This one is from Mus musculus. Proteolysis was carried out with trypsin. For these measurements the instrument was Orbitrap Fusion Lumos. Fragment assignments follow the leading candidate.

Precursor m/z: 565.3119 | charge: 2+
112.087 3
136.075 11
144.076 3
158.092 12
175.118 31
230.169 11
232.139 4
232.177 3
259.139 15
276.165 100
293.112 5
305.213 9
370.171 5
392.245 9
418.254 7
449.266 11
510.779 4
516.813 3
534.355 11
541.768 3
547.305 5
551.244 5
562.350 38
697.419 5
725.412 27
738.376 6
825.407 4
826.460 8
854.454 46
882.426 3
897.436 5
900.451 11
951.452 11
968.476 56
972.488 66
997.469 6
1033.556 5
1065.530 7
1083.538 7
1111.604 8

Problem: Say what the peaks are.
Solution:
y1 175.12
y2 276.17
y6 738.38
b1 392.25
b2 449.27
b3 562.35
b4 725.41
b5 854.45
y1-NH3 158.09
y2-NH3 259.14
y4-NH3 551.24
a3 534.36
a4 697.42
a5 826.46
internal-YE 293.11
imm. R-NH3 112.09
imm. Y 136.08
cleaved tag 305.21

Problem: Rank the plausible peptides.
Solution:
1) [TMTpro]-SGIYETR	0.99

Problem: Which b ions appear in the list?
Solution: b1, b2, b3, b4 and b5.

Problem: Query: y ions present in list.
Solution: y1, y2 and y6.

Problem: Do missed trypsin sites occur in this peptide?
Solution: No.